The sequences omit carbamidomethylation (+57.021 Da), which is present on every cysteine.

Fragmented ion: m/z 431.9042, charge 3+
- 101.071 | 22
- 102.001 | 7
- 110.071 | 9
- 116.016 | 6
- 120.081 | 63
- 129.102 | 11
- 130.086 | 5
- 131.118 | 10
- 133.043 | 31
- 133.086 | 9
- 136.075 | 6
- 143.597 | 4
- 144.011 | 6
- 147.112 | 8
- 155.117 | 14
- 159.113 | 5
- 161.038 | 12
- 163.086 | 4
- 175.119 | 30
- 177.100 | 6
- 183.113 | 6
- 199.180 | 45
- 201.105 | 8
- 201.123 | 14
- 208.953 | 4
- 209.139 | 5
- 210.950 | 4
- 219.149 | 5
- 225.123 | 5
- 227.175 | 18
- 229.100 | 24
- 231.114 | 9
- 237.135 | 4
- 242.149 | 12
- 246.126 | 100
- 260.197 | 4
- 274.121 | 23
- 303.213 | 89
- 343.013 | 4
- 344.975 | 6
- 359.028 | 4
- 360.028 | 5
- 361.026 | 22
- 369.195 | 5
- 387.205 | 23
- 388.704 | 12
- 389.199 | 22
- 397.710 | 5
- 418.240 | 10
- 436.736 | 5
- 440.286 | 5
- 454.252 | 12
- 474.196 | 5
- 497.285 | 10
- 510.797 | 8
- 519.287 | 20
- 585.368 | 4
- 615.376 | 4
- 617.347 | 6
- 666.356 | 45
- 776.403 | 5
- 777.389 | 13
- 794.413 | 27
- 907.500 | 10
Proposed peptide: CLLLQFTDKR
Reliability: near certain, 99%
Mods: only the fixed ones
Error: -0.2 ppm
Backbone bonds with an ion: 8 of 9
Neutral mass: 1292.691 Da
Fragment matches: a2 at 246.126 | y2 at 303.213 | imm F at 120.081 | y5 at 666.356 | int LL-CO at 199.180 | a1 at 133.043 | y1 at 175.119 | y6 at 794.413 | b3 at 387.205 | b2 at 274.121 | imm Q at 101.071 | y6-NH3++ at 389.199 | y4 at 519.287 | int LL at 227.175 | y6-NH3 at 777.389 | y6-H2O++ at 388.704 | y7++ at 454.252 | int LQ at 242.149 | y3 at 418.240 | y7 at 907.500 | y8++ at 510.797 | y6-H2O at 776.403 | y6++ at 397.710 | b3-H2O at 369.195 | y2-NH3++ at 143.597

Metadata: Organism: Homo sapiens. Conditions of this sample: run type: fraction series; strain: MHCC97H; material: cells; health: hepatocellular carcinoma; method: Q Exactive, data-dependent LC-MS/MS. Ion dissociation was performed by HCD.